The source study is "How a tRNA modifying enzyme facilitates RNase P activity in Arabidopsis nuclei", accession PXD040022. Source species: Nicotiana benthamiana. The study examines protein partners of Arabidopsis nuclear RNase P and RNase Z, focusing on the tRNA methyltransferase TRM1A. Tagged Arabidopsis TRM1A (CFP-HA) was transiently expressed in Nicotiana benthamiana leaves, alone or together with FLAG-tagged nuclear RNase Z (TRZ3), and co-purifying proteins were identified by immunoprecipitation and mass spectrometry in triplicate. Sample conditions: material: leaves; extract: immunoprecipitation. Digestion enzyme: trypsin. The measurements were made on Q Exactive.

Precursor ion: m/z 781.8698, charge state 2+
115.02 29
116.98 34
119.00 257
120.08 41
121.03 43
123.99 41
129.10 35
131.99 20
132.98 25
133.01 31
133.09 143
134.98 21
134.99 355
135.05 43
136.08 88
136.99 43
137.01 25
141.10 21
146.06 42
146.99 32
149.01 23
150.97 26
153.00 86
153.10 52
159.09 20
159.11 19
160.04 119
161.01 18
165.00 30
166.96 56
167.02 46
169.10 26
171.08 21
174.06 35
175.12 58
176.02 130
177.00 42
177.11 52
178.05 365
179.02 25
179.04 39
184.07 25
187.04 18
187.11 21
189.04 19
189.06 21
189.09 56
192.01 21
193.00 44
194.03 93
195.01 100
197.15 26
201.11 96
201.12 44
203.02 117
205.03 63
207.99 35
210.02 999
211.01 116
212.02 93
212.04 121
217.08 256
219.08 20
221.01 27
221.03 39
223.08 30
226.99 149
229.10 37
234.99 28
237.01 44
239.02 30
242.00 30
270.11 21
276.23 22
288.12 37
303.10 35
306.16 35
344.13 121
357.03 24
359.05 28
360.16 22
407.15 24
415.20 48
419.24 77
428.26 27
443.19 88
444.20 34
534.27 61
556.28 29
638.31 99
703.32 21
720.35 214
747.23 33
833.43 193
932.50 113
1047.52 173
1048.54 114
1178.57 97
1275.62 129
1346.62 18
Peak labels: 217.08 (b2), 720.35 (y5), 833.43 (y6), 1047.52 (y8), 1275.62 (y10), 344.13 (internal PMD), 932.50 (y7), 638.31 (y10++), 1178.57 (y9), 443.19 (internal PMDV), 419.24 (y3), 534.27 (y4), 175.12 (y1), 189.09 (a2), 288.12 (b3), 306.16 (y2), 556.28 (internal PMDVI), 360.16 (internal DIM), 703.32 (y5-NH3), 270.11 (b3-H2O), 159.09 (Imm-W)
ID: TDAPMDVIWDIMR (prob. 0.99)
Elemental formula: C68H107N17O21S2; Error: -1.2 ppm; Bonds covered: 11 of 12; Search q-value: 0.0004; Neutral mass: 1561.725 Da; Order not fixed by the main ion series: T1-D2